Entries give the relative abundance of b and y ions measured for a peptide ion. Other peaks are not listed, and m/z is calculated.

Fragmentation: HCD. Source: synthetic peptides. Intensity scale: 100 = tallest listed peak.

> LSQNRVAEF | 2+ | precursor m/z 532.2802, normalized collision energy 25
166.086 100 y(1)
201.123 24 b(2)
295.129 19 y(2)
311.171 5 y(5)++
349.701 5 b(6)++
366.166 10 y(3)
385.219 10 b(7)++
432.222 19 y(7)++
449.741 43 b(8)++
475.738 10 y(8)++
599.326 12 b(5)
621.336 5 y(5)
698.394 33 b(6)
735.378 29 y(6)
769.432 76 b(7)
863.437 45 y(7)
898.474 88 b(8)
950.469 62 y(8)

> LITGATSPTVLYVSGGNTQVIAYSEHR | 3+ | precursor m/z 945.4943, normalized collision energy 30
175.119 25 y(1)
227.175 73 b(2)
312.178 30 y(2)
328.223 22 b(3)
441.220 5 y(3)
456.282 15 b(5)
528.253 40 y(4)
691.316 38 y(5)
716.352 5 y(13)++
759.868 18 y(14)++
762.353 83 y(6)
809.403 8 y(15)++
875.437 77 y(7)
890.934 30 y(16)++
947.476 25 y(17)++
974.505 45 y(8)
997.010 8 y(18)++
1096.061 100 y(20)++
1102.564 30 y(9)
1139.577 30 y(21)++
1190.101 35 y(22)++
1203.612 18 y(10)
1225.619 8 y(23)++
1254.130 22 y(24)++
1304.654 83 y(25)++
1317.655 8 y(11)
1374.676 8 y(12)
1431.698 40 y(13)
1518.729 52 y(14)
1617.798 27 y(15)
1780.861 22 y(16)

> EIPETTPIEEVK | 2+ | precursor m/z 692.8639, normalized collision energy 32
147.113 10 y(1)
243.134 8 b(2)
246.181 15 y(2)
340.187 4 b(3)
357.705 3 y(6)++
375.224 5 y(3)
469.229 9 b(4)
504.266 7 y(4)
570.277 2 b(5)
571.801 100 y(10)++
617.350 1 y(5)
671.325 2 b(6)
714.403 50 y(6)
768.377 3 b(7)
815.451 17 y(7)
916.499 56 y(8)
1045.541 22 y(9)
1142.594 33 y(10)

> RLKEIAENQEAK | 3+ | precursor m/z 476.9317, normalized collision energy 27
147.113 26 y(1)
218.150 66 y(2)
264.169 19 b(4)++
270.192 9 b(2)
295.151 1 y(5)++
320.711 56 b(5)++
347.193 8 y(3)
356.229 19 b(6)++
359.672 3 y(6)++
395.190 10 y(7)++
398.287 21 b(3)
420.751 20 b(7)++
451.733 6 y(8)++
475.251 15 y(4)
527.330 46 b(4)
541.801 23 b(9)++
580.301 1 y(10)++
589.294 65 y(5)
606.323 78 b(10)++
640.414 20 b(5)
641.841 22 b(11)++
711.451 11 b(6)
718.337 89 y(6)
789.374 100 y(7)
840.494 8 b(7)
902.458 11 y(8)
954.537 3 b(8)
1031.500 2 y(9)
1082.595 1 b(9)